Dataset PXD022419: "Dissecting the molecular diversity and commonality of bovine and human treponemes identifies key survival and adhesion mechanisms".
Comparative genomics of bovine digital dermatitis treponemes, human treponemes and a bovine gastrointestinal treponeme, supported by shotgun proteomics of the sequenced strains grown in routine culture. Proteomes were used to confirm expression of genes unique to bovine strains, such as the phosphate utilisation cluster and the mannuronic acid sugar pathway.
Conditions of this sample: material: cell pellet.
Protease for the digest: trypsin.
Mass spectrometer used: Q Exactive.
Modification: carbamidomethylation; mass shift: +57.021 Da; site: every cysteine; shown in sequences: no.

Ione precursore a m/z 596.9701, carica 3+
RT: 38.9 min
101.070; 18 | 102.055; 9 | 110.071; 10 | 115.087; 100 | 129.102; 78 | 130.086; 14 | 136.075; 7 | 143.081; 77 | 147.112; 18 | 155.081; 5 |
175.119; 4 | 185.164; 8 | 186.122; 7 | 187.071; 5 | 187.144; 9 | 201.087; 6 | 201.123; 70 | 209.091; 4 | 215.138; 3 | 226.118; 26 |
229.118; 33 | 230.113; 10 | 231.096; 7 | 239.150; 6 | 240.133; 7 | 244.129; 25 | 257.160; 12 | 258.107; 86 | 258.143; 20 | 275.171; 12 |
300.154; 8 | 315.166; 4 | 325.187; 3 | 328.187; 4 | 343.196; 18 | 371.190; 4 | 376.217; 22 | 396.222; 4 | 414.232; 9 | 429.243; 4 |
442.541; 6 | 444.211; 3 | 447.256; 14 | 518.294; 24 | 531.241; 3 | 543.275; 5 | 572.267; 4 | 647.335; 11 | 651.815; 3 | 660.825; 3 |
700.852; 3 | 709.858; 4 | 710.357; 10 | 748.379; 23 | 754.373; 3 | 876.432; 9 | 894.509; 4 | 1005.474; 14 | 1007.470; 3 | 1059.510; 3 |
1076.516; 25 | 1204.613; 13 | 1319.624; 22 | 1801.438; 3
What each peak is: 115.087 is a2, 258.107 is b3, 129.102 is y1-H2O, 143.081 is b2, 201.123 is internal DI-CO, 229.118 is internal DI, 1076.516 is y10, 244.129 is internal DK, 518.294 is y5, 748.379 is y7, 376.217 is y3, 1319.624 is y12, 258.143 is y2-NH3, 101.070 is immonium Q, 147.112 is y1, 343.196 is a4, 447.256 is y4, 130.086 is y1-NH3, 1005.474 is y9, 1204.613 is y11, 275.171 is y2, 257.160 is y2-H2O, 647.335 is y6, 230.113 is a3, 102.055 is immonium E, 876.432 is y8, 414.232 is internal VDKA, 300.154 is internal ADI, 231.096 is internal TE, 201.087 is internal AE, 187.071 is internal AD, 709.858 is y13²⁺, 315.166 is y6-H2O²⁺, 371.190 is b4, 328.187 is internal DIV, 429.243 is y4-H2O, 651.815 is y12-NH3²⁺, 444.211 is internal DKAE, 700.852 is y13-H2O²⁺
Candidate peptides:
  AADIVDKAEQTEAATQK: 99%
Chemical formula: C74H125N21O30 | Precursor mass error: -0.9 ppm | Cleavages seen: 15 of 16 | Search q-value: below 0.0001 | From protein: Flagellar assembly protein FliH (HMPREF9195_02250, A0AA87TE16) | Protein positions: 119-135 | Residues whose order the peaks leave open: none